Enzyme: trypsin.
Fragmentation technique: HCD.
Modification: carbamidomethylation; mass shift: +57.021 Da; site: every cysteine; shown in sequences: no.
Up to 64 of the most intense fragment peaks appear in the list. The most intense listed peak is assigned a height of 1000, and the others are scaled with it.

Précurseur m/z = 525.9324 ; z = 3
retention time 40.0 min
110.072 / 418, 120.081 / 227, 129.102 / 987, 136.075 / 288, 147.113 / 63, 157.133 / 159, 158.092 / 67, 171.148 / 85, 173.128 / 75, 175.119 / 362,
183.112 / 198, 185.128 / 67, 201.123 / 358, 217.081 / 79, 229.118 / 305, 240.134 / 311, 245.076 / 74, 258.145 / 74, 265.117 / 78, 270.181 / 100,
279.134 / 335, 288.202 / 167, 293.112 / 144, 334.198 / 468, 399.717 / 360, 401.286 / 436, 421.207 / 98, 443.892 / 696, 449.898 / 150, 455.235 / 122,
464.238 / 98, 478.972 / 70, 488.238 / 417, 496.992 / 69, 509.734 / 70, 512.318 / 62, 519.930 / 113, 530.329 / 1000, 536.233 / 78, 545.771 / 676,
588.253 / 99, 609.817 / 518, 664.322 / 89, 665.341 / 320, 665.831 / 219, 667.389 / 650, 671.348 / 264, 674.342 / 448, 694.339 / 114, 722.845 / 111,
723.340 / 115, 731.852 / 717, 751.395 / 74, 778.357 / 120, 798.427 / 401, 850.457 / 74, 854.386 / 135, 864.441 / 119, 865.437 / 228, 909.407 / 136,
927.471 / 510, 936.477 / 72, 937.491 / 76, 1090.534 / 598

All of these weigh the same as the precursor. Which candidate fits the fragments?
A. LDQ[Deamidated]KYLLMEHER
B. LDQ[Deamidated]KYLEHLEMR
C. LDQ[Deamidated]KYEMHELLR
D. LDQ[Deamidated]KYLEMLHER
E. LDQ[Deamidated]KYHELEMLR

C
b and y ions matched in the spectrum: 9 for A, 9 for B, 19 for C, 9 for D and 10 for E.

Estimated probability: 99%
Explained peaks: Imm-H = 110.072 | Imm-Y = 136.075 | y1-NH3 = 158.092 | y1 = 175.119 | a2 = 201.123 | int DQ[Deamidated]-CO = 217.081 | b2 = 229.118 | int DQ[Deamidated] = 245.076 | int Q[Deamidated]K = 258.145 | int YE-CO = 265.117 | y2 = 288.202 | int YE = 293.112 | y5++ = 334.198 | y6++ = 399.717 | y3 = 401.286 | int Q[Deamidated]KY = 421.207 | y10+++ = 449.898 | y7-H2O++ = 455.235 | y7++ = 464.238 | y11+++ = 488.238 | y4-H2O = 512.318 | precursor-H2O+++ = 519.930 | y4 = 530.329 | int DQ[Deamidated]KY = 536.233 | y8++ = 545.771 | b9++ = 588.253 | y9++ = 609.817 | y10-NH3++ = 665.831 | y5 = 667.389 | y10++ = 674.342 | y11-H2O++ = 722.845 | y11-NH3++ = 723.340 | y11++ = 731.852 | b6 = 778.357 | y6 = 798.427 | b7 = 909.407 | y7 = 927.471 | y8 = 1090.534